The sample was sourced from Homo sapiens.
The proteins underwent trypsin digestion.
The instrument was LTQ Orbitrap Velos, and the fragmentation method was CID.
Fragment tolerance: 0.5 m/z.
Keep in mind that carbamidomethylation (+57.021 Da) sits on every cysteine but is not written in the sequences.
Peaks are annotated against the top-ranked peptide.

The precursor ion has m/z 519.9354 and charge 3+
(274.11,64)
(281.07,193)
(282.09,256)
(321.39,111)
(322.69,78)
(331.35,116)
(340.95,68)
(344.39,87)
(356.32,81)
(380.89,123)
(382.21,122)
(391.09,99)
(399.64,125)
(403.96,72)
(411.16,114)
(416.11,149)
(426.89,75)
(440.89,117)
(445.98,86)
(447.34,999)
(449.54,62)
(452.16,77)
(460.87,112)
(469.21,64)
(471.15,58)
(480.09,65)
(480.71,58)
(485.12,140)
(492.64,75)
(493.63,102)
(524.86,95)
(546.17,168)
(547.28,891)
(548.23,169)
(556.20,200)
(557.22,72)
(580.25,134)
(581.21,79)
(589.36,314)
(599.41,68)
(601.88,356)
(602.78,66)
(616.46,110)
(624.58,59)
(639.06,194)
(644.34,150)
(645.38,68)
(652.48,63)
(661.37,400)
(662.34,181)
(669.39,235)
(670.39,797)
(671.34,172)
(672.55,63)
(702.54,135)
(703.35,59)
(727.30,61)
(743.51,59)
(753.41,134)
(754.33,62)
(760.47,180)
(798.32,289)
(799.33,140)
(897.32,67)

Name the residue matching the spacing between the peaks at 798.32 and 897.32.
The peaks are 99.00 apart, matching valine (V) with residue mass 99.07.

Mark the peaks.
547.28 y4, 661.37 y5 +N, 331.35 y5++, 760.47 y6 +V, 380.89 y6++, 601.88 y10++, 447.34 y11+++ +H, 356.32 b3 +AFH, 798.32 b7, 399.64 b7++, 897.32 b8 +V, 702.54 b12++, 644.34 y5-NH3, 452.16 b4-H2O, 670.39 y11++ or b6, 548.23 y4 isotope, 645.38 y5-NH3 isotope, 662.34 y5 isotope, 799.33 b7 isotope

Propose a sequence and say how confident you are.
AFHNEAQVNPER[+10.0083]K[+8.0142] - 99%